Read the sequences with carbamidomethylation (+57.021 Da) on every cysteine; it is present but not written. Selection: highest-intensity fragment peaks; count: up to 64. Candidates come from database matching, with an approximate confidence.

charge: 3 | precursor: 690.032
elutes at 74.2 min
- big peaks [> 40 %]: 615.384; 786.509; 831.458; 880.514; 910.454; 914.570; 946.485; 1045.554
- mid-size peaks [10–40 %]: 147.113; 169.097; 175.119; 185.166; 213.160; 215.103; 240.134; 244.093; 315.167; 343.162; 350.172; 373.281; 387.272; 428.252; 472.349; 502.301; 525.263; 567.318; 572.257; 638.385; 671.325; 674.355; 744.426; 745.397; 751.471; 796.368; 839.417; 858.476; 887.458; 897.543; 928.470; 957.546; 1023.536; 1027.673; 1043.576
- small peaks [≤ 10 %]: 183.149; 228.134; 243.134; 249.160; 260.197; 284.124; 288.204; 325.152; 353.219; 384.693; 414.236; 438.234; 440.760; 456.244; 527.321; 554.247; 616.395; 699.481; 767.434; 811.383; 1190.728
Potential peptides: {"VN(deam)EIDVPAAIVDSEIDVLR": "65%"}
Measured neutral mass: 2067.074 Da
Identified fragments:
ion	m/z
internal PA	169.097
y1	175.119
internal IV-CO	185.166
internal IV	213.160
b2	215.103
internal PAA	240.134
internal EI	243.134
y2	288.204
internal PAAI	353.219
y3	387.272
y4	502.301
b5-H2O	554.247
internal PAAIVD	567.318
b5	572.257
y5	615.384
y5 iso1	616.395
b6	671.325
y6	744.426
y7	831.458
b8	839.417
b9	910.454
y8-H2O	928.470
y8	946.485
b10	1023.536
y9	1045.554

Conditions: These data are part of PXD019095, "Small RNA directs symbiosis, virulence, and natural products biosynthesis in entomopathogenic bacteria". The analysed material came from Photorhabdus laumondii. Protease used: trypsin. Instrument: Q Exactive.